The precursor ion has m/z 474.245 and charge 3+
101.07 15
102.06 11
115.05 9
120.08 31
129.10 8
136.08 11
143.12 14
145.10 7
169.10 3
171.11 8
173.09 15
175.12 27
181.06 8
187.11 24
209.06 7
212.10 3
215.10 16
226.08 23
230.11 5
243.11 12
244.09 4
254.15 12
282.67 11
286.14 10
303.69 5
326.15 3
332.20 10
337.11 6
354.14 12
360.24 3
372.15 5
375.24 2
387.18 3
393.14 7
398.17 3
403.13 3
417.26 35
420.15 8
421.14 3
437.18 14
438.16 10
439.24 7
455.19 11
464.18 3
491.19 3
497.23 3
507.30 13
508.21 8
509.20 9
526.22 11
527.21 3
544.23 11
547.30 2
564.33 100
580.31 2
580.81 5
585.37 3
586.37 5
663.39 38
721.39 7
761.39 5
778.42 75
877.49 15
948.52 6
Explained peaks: 564.33 y3+, 778.42 y5+, 663.39 y4+, 417.26 y2+, 120.08 F immonium, 175.12 y1+, 187.11 int(VD-CO), 226.08 b2-H2O+, 215.10 int(VD), 173.09 int(TA), 101.07 Q immonium, 877.49 y6+, 143.12 int(AV-CO), 243.11 int(NQ), 354.14 b3-H2O+, 282.67 y3++, 455.19 b4-H2O+, 544.23 b5+, 526.22 b5-H2O+, 102.06 a1+, 286.14 int(AVD), 332.20 y4++, 171.11 int(AV), 145.10 int(TA-CO), 439.24 y6++, 948.52 y7+, 580.81 y9-NH3++, 230.11 int(QT), 372.15 b3+, 761.39 y5-NH3+, 244.09 b2+, 527.21 b5-NH3+, 212.10 int(QT-H2O), 387.18 int(TAVD), 580.31 y9-H2O++, 547.30 y3-NH3+
Interpretation: ENQTAVDVFK(gg)R
Probability correct: 99%
Modified residues: a diglycine remnant of ubiquitin on K10
Elemental formula: C60H97N19O21
Calculated mass: 1419.7106 Da
Backbone bonds with an ion: 9 of 10
Species: Mus musculus
Measured neutral mass: 1419.713 Da
Residues the ladder does not order: E1-N2

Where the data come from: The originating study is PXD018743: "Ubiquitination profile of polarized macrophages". Biological source: Mus musculus. Sample details: material: macrophages; treatment: vehicle (PBS); extract: K-ε-GG ubiquitin remnant peptide enrichment. Protein cleavage by trypsin. Fragmentation by HCD; spectra measured on Q Exactive.